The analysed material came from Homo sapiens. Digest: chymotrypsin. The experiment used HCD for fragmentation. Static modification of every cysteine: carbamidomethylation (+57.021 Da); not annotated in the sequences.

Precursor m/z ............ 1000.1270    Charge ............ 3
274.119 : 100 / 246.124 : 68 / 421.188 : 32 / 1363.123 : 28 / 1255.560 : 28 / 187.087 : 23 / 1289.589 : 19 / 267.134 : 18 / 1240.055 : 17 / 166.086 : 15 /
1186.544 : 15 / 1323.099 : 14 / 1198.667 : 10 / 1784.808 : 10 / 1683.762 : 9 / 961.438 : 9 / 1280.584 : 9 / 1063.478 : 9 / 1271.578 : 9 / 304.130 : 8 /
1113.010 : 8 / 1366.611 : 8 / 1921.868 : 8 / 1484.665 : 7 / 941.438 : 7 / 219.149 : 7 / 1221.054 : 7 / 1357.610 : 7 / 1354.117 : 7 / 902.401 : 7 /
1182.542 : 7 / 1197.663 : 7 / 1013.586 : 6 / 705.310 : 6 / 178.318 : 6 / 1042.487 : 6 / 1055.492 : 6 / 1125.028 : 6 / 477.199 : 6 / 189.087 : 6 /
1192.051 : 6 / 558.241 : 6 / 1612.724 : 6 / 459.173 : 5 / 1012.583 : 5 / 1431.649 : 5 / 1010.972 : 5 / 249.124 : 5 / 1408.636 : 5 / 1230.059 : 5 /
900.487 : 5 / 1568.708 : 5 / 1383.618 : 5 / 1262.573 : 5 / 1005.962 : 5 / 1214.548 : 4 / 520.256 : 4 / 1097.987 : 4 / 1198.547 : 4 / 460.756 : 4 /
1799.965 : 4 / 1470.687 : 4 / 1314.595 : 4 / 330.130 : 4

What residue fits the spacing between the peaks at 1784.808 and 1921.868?
Spacing 137.060 -> histidine (H), residue mass 137.059.

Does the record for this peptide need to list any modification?
The answer is yes: deamidation on N22.

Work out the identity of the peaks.
166.086 [y1 +F], 267.134 [y2 +T], 1255.560 [y10], 1383.618 [y11 +Q], 1484.665 [y12 +T], 1612.724 [y13 +Q], 1683.762 [y14 +A], 1784.808 [y15 +T], 1921.868 [y16 +H], 961.438 [y16 2+], 1010.972 [y17 2+ +V], 1125.028 [y19 2+ +VE], 1182.542 [y20 2+ +D], 1240.055 [y21 2+ +D], 1289.589 [y22 2+ +V], 1363.123 [y23 2+ +F], 274.119 [b2 +SW], 421.188 [b3 +F], 520.256 [b4 +V], 1214.548 [b10], 1192.051 [b20 2+], 1323.099 [b22 2+ +FN[Deamidated]], 1366.611 [b23 2+ +S], 249.124 [y2-H2O], 1280.584 [y22-H2O 2+], 1354.117 [y23-H2O 2+], 1314.595 [b22-NH3 2+], 1357.610 [b23-H2O 2+], 1408.636 [b24-NH3 2+], 246.124 [a2], 189.087 [internal ST], 330.130 [internal VDD], 459.173 [internal DDVE], 477.199 [internal FVDD]

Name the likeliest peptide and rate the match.
SWFVDDVEVHTAQTQPREEQFN[Deamidated]STF
Assignment confidence: high
Close rivals: SWFVDDVEVHTAQTQPREEQ[Deamidated]FNSTF [very low]
The peaks do not settle the modification site.

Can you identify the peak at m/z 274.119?
m/z 274.119 is labelled b2, which refers to the first 2 residues (SW), charge 1+.

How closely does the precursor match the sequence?
Against the calculated m/z of 1000.1212, the error is +5.8 ppm.